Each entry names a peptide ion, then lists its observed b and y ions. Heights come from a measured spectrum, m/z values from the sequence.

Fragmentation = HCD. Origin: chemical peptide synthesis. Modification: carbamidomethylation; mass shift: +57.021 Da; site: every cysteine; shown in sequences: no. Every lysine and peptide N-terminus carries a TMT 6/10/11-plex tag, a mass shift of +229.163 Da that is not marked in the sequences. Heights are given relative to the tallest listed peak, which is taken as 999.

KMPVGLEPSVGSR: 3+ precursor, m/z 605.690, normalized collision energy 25
[
#1 175.119,130 <y1>
#2 294.218,60 <b1^2>
#3 301.666,70 <y6^2>
#4 359.738,300 <b2^2>
#5 418.241,30 <y4>
#6 457.799,310 <b4^2>
#7 486.309,110 <b5^2>
#8 505.273,30 <y5>
#9 542.851,140 <b6^2>
#10 549.301,50 <y11^2>
#11 602.326,519 <y6>
#12 607.373,999 <b7^2>
#13 699.415,70 <b9^2>
#14 718.469,60 <b2>
#15 731.368,70 <y7>
#16 748.949,100 <b10^2>
#17 777.460,90 <b11^2>
#18 820.976,110 <b12^2>
#19 844.452,60 <y8>
#20 901.474,160 <y9>
#21 1000.542,30 <y10>
#22 1097.595,160 <y11>
#23 1228.635,30 <y12>
]

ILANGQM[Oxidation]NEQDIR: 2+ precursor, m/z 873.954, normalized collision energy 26
[
#1 175.119,150 <y1>
#2 288.203,999 <y2>
#3 343.254,290 <b1>
#4 403.230,30 <y3>
#5 456.338,210 <b2>
#6 527.375,150 <b3>
#7 531.289,90 <y4>
#8 641.418,110 <b4>
#9 698.440,40 <b5>
#10 774.374,40 <y6>
#11 826.498,50 <b6>
#12 1087.577,30 <b8>
#13 1106.490,60 <y9>
#14 1216.619,50 <b9>
#15 1220.532,90 <y10>
#16 1291.570,120 <y11>
#17 1344.678,30 <b10>
#18 1404.654,130 <y12>
#19 1459.705,300 <b11>
#20 1572.789,30 <b12>
]

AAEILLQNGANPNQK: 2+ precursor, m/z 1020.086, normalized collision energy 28
[
#1 301.207,125 <b1>
#2 372.244,125 <b2>
#3 376.276,250 <y1>
#4 501.287,500 <b3>
#5 614.371,500 <b4>
#6 715.430,999 <y4>
#7 727.455,749 <b5>
#8 829.473,375 <y5>
#9 840.539,624 <b6>
#10 957.531,375 <y7>
#11 968.598,375 <b7>
#12 1071.574,375 <y8>
#13 1082.641,250 <b8>
#14 1199.633,500 <y9>
#15 1210.699,125 <b10>
#16 1312.717,375 <y10>
#17 1324.742,500 <b11>
#18 1425.801,250 <y11>
]

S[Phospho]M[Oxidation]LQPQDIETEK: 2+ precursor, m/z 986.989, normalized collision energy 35
[
#1 376.276,629 <y1>
#2 397.169,250 <b1>
#3 505.318,240 <y2>
#4 544.204,30 <b2>
#5 594.819,60 <y8^2>
#6 606.366,470 <y3>
#7 657.288,80 <b3>
#8 735.409,250 <y4>
#9 785.347,200 <b4>
#10 848.493,509 <y5>
#11 963.520,320 <y6>
#12 1091.578,60 <y7>
#13 1125.485,20 <b7>
#14 1188.631,999 <y8>
#15 1316.690,50 <y9>
#16 1429.774,50 <y10>
]

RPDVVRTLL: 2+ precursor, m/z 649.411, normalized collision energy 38
[
#1 132.102,42 <y1>
#2 245.186,85 <y2>
#3 349.213,64 <b4^2>
#4 386.271,808 <b1>
#5 398.748,64 <b5^2>
#6 476.798,340 <b6^2>
#7 502.335,64 <y4>
#8 527.322,149 <b7^2>
#9 583.864,383 <b8^2>
#10 598.351,765 <b3>
#11 601.403,64 <y5>
#12 697.419,64 <b4>
#13 700.472,893 <y6>
#14 796.488,64 <b5>
#15 815.499,42 <y7>
#16 912.551,999 <y8>
]

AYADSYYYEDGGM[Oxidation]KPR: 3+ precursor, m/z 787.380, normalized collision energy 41
[
#1 175.119,330 <y1>
#2 272.172,290 <y2>
#3 301.207,689 <b1>
#4 315.218,60 <y3^2>
#5 445.758,60 <y6^2>
#6 464.271,330 <b2>
#7 503.271,10 <y7^2>
#8 535.308,240 <b3>
#9 629.430,50 <y3>
#10 649.324,50 <y9^2>
#11 650.335,999 <b4>
#12 737.367,799 <b5>
#13 900.430,490 <b6>
#14 1063.493,220 <b7>
#15 1226.557,40 <b8>
#16 1297.641,20 <y9>
#17 1355.599,30 <b9>
#18 1470.626,30 <b10>
]